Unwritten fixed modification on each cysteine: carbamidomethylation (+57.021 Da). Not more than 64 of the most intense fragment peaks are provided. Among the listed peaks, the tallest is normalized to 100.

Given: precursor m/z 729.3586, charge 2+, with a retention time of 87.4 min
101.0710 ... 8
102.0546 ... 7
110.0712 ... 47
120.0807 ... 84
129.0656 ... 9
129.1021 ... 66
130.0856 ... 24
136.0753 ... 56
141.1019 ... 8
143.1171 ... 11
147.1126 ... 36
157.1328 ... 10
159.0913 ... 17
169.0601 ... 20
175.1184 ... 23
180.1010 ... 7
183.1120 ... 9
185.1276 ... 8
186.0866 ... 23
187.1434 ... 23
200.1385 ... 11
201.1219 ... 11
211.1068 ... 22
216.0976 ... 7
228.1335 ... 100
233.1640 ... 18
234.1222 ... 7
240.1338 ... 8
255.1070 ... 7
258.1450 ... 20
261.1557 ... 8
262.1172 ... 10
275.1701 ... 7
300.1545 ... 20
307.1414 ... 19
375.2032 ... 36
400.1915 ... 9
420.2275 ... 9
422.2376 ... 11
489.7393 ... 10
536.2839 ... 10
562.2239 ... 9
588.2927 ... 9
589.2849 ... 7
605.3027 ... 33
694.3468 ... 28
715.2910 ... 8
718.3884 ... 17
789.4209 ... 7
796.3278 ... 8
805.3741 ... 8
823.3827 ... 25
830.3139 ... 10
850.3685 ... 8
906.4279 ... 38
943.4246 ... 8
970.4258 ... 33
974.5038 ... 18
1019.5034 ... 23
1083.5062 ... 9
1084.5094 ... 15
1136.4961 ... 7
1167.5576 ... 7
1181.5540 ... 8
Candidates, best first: {"INFLM(+15.99)EGTNFQK": "firm, 99%"}
Elemental formula: C65H100N16O20S | Share of listed intensity explained: 49% | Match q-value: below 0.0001 | From protein: ELMO1 (MEDL_18396, A0A8S3R6S7) | Residues: 533-544 | Organism: Mytilus edulis
Peak annotations: b2+ at 228.1335; Imm-F at 120.0807; y1-H2O+ at 129.1021; y8-CH4SO+ at 906.4279; b3+ at 375.2032; y1+ at 147.1126; y8+ at 970.4258; y6+ at 694.3468; y7+ at 823.3827; y1-NH3+ at 130.0856; b2-NH3+ at 211.1068; y2-NH3+ at 258.1450; y3+ at 422.2376; a2+ at 200.1385; y4+ at 536.2839; y9+ at 1083.5062; Imm-Q at 101.0710; y7-H2O+ at 805.3741; y2+ at 275.1701; Imm-E at 102.0546

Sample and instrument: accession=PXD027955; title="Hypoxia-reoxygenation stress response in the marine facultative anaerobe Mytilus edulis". Sample source (organism): Mytilus edulis. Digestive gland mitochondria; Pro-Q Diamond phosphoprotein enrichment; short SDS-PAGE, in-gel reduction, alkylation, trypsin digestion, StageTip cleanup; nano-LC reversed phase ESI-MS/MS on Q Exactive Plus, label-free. Sample details: material: digestive gland mitochondria; extract: phosphoprotein enrichment; treatment: hypoxia-reoxygenation (10 min anoxia, 15 min reoxygenation). The proteins underwent trypsin digestion.